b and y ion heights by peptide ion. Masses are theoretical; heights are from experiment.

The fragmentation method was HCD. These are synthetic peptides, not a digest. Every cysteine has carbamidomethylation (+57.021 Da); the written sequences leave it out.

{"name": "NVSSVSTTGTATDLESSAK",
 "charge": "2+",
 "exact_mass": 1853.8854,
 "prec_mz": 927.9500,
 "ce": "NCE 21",
 "mass_to_charge": [1368.649, 1079.521, 1180.569, 214.119, 821.394, 1281.617, 921.452, 850.415, 487.251, 392.214, 1022.500, 574.283, 388.183, 1641.781, 301.151, 1467.717, 521.257, 749.368, 934.448, 1554.749, 776.378, 675.331, 305.182, 218.150, 1005.485, 634.341, 833.400, 1637.750, 1334.643, 1463.686, 777.878, 147.113, 734.362, 684.828],
 "rel_int": [100, 73, 51, 51, 41, 32, 32, 30, 24, 23, 22, 19, 16, 16, 14, 13, 13, 13, 10, 10, 10, 8, 6, 6, 6, 6, 5, 5, 4, 4, 4, 4, 3, 2],
 "ion": ["y14", "y11", "y12", "b2", "y17²⁺", "y13", "y9", "y8", "b5", "y4", "y10", "b6", "b4", "y17", "b3", "y15", "y5", "y7", "b10", "y16", "b8", "b7", "y3", "y2", "b11", "y6", "b9", "b17", "b14", "b15", "y16²⁺", "y1", "y15²⁺", "y14²⁺"]}

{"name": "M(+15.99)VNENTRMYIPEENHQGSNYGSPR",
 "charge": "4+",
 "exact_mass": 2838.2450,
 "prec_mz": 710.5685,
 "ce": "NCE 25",
 "mass_to_charge": [786.345, 837.385, 827.690, 247.111, 865.054, 524.566, 965.444, 578.250, 551.755, 416.225, 693.331, 608.776, 496.718, 431.198, 1155.492, 842.887, 673.298, 869.382, 780.363, 827.040, 992.429, 1268.576, 361.154, 272.172, 1102.502, 737.819, 483.225, 634.792, 784.026, 175.119, 683.318, 490.197, 359.204],
 "rel_int": [100, 42, 29, 28, 26, 23, 17, 13, 13, 12, 11, 11, 10, 9, 9, 8, 7, 7, 7, 6, 6, 6, 6, 5, 5, 5, 4, 4, 3, 3, 3, 2, 2],
 "ion": ["y14²⁺", "y8", "b21³⁺", "b2", "y22³⁺", "y14³⁺", "y9", "b9²⁺", "y10²⁺", "y4", "y6", "y11²⁺", "b8²⁺", "b7²⁺", "b9", "y15²⁺", "y12²⁺", "b14²⁺", "y7", "y21³⁺", "b8", "b10", "b3", "y2", "y10", "y13²⁺", "y9²⁺", "b10²⁺", "y20³⁺", "y1", "b11²⁺", "b4", "y3"]}

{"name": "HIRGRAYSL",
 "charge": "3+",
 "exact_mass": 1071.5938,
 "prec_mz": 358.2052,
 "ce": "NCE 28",
 "mass_to_charge": [468.275, 110.071, 305.171, 471.257, 411.733, 132.102, 427.741, 346.209, 219.134, 310.691, 251.150, 666.357, 204.129],
 "rel_int": [100, 68, 65, 59, 50, 36, 27, 15, 15, 15, 6, 3, 2],
 "ion": ["y8²⁺", "H immonium", "y5²⁺", "b8²⁺", "y7²⁺", "y1", "b7²⁺", "b6²⁺", "y2", "b5²⁺", "b2", "y6", "b3²⁺"]}

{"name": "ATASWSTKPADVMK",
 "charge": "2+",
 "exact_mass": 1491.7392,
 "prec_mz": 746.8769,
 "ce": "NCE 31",
 "mass_to_charge": [660.339, 976.513, 660.834, 278.153, 625.316, 147.113, 889.481, 377.222, 1162.593, 581.800, 331.161, 788.433, 1116.532, 173.092, 711.358, 1249.625, 1215.600, 1320.662, 1346.641, 488.760, 492.249, 833.415, 244.129, 517.241, 563.286, 705.320, 558.770, 604.273],
 "rel_int": [100, 88, 41, 41, 41, 36, 35, 31, 29, 28, 24, 23, 23, 19, 19, 17, 17, 11, 8, 7, 7, 6, 6, 5, 4, 3, 3, 3],
 "ion": ["y6", "y9", "y12²⁺", "y2", "y11²⁺", "y1", "y8", "y3", "y10", "y10²⁺", "b4", "y7", "b11", "b2", "y13²⁺", "y11", "b12", "y12", "b13", "y9²⁺", "y4", "b8", "b3", "b5", "y5", "b7", "b11²⁺", "b6"]}